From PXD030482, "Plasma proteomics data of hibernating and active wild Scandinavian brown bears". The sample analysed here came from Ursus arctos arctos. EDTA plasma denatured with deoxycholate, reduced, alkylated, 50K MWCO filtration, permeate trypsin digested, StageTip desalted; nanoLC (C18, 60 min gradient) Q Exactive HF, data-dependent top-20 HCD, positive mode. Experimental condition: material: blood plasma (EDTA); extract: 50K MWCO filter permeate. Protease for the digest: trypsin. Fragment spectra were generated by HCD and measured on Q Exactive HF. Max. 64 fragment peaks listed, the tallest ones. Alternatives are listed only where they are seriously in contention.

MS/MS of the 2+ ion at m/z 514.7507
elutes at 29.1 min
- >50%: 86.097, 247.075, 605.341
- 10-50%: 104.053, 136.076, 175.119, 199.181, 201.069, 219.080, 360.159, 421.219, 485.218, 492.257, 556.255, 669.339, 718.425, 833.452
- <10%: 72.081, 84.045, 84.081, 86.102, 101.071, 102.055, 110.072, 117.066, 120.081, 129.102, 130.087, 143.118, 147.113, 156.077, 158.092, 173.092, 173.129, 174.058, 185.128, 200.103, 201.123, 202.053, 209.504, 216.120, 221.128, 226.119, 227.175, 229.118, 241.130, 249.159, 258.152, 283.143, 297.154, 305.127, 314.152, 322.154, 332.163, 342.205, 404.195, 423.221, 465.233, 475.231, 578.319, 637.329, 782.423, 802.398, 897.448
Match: MDILAYM(+15.99)R
Estimated confidence: 0.99
Precursor error: +3.7 ppm
Intensity explained: 82%
Backbone bonds with an ion: 7 of 7
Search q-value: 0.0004
Residues the ladder does not order: none
Peak annotations:
- 175.119: y1
- 322.154: y2
- 485.218: y3
- 556.255: y4
- 669.339: y5
- 782.423: y6
- 897.448: y7
- 247.075: b2
- 360.159: b3
- 158.092: y1-NH3
- 305.127: y2-NH3
- 421.219: y3-CH4SO
- 492.257: y4-CH4SO
- 605.341: y5-CH4SO
- 718.425: y6-CH4SO
- 833.452: y7-CH4SO
- 219.080: a2
- 332.163: a3
- 185.128: internal LA
- 199.181: internal IL-CO
- 201.123: internal DI-CO
- 227.175: internal IL
- 229.118: internal DI
- 342.205: internal DIL
- 86.097: immonium L/I
- 104.053: immonium M
- 136.076: immonium Y